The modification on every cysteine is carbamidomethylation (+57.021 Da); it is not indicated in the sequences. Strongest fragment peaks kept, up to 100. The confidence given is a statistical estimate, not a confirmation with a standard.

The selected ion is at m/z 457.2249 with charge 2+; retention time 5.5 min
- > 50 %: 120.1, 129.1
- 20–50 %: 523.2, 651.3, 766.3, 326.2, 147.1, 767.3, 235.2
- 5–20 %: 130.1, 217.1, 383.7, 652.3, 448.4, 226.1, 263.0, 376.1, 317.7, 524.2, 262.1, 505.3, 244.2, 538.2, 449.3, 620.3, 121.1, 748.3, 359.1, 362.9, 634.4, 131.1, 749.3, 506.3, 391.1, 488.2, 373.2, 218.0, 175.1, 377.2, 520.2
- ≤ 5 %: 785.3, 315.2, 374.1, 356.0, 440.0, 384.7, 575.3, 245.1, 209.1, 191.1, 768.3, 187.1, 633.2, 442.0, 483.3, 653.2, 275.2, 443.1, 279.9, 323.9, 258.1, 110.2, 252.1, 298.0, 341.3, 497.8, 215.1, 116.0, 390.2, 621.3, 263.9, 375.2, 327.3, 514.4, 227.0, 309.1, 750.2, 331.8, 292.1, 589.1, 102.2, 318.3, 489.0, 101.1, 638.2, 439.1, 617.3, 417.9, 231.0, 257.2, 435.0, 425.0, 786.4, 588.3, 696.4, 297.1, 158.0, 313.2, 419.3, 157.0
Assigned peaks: y1-H2O at 129.1, y1 at 147.1, a2 at 235.2, y2-H2O at 244.2, y2 at 262.1, b2 at 263.0, y5++ at 326.2, y3-NH3 at 359.1, b3-H2O at 373.2, y3 at 376.1, y6++ at 383.7, b3 at 391.1, p-H2O++ at 448.4, y4-H2O at 505.3, b4-H2O at 520.2, y4 at 523.2, y4 iso1 at 524.2, b4 at 538.2, y5 at 651.3, y6-H2O at 748.3, y6 at 766.3, b6 at 767.3, b6 iso1 at 768.3
Top candidate: FDKFNDK
Confidence: near certain
Elemental formula: C42H60N10O13
Monoisotopic mass: 912.4341 Da
Matched intensity: 47%
Cleavages seen: 6 of 6
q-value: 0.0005
Protein: AMP deaminase 1 (AMPD1, P23109)
Taxon: Homo sapiens
Measured neutral mass: 912.435 Da

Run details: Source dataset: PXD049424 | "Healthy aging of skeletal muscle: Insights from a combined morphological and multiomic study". Sample source (organism): Homo sapiens. Conditions of this sample: material: skeletal muscle biopsy; clinical group: healthy (no neuromuscular disorder); extract: whole tissue protein lysate, tryptic digest. The proteins had been digested by trypsin. The spectra come from Orbitrap Fusion Lumos, and fragmentation was by HCD. The fragment scans are low resolution (about ±0.5 m/z).